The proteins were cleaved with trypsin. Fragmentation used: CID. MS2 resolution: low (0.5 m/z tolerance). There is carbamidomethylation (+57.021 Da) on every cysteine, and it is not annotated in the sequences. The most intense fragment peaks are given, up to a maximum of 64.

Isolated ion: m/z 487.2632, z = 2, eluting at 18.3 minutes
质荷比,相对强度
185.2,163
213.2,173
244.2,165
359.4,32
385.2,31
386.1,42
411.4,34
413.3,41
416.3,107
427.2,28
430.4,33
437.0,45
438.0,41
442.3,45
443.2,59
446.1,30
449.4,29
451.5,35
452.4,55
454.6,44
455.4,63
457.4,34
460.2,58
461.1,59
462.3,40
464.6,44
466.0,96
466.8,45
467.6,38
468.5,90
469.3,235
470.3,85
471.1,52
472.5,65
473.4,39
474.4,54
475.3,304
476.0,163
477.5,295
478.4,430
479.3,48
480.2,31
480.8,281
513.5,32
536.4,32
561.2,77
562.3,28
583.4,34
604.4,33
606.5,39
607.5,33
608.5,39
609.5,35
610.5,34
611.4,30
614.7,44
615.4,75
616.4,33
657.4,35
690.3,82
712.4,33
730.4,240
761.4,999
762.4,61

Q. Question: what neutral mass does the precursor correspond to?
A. Take the m/z, subtract 1.00728, multiply what remains by 2, and you get 972.512 Da.

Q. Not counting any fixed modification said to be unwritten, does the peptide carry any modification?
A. No, none to report.

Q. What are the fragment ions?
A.
- y2 +PK, 244.2
- y4 +TD, 460.2
- y6 +ET, 690.3
- y7 +A, 761.4
- b2 +VI, 213.2
- b4 +AE, 413.3
- b6 +TT, 615.4
- b7 +D, 730.4
- y4-H2O, 442.3
- y4-NH3, 443.2
- b7-H2O, 712.4
- a2, 185.2
- p-H2O^2, 478.4
- b6 13C, 616.4
- y7 13C, 762.4

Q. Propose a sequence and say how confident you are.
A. {"VIAETTDPK": 0.99}

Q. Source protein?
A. Eukaryotic translation initiation factor 4 gamma 1 (A0A8W8KB31), residues 883 to 891 (not unique: other genes encoding it, 2).